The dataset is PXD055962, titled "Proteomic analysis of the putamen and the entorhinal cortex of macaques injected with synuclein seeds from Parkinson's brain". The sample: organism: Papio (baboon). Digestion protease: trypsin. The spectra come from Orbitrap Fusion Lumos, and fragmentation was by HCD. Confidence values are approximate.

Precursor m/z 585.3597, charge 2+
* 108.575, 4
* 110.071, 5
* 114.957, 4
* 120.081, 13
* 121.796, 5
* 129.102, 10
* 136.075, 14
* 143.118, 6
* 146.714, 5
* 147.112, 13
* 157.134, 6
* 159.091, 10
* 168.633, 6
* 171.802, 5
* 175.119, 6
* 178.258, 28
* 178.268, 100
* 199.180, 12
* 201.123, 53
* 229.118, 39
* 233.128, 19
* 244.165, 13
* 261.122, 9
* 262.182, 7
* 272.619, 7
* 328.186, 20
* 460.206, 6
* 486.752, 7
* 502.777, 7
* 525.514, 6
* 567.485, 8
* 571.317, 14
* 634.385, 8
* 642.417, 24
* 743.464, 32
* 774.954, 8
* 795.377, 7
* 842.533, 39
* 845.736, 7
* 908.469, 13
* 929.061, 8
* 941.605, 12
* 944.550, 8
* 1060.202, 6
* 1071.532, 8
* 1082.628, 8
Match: DLVVTPATILK (99%)
Theoretical neutral mass: 1168.7067 Da
Intensity explained: 37%
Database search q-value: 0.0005
Order taken from the database: D1-L2, P6-L10
Assignments: 201.12 [a2]; 842.53 [y8]; 229.12 [b2]; 743.46 [y7]; 642.42 [y6]; 328.19 [b3]; 147.11 [y1]; 941.61 [y9]; 129.10 [y1-H2O]